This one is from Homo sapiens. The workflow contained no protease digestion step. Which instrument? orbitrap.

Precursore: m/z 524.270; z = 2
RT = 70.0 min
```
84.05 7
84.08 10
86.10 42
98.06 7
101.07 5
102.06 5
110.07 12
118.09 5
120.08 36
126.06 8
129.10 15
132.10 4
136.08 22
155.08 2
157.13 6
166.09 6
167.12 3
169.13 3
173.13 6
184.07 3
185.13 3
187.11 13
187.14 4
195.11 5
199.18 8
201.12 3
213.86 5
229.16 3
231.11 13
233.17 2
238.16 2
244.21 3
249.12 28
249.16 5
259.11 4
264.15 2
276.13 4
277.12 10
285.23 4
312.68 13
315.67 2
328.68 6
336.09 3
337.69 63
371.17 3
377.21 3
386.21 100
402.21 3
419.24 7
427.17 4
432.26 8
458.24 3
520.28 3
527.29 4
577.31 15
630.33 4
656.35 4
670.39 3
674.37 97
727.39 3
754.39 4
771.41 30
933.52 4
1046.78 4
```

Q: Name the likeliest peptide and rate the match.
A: EFPPGTPRF
Conf.: 0.99
Close rivals: none found

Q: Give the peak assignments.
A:
166.09 → y1
419.24 → y3
520.28 → y4
577.31 → y5
674.37 → y6
337.69 → y6++
771.41 → y7
386.21 → y7++
277.12 → b2
402.21 → y3-NH3
656.35 → y6-H2O
328.68 → y6-H2O++
754.39 → y7-NH3
377.21 → y7-H2O++
259.11 → b2-H2O
102.06 → a1
249.12 → a2
155.08 → PG internal
167.12 → PP-CO internal
195.11 → PP internal
84.05 → immonium E-H2O
120.08 → immonium F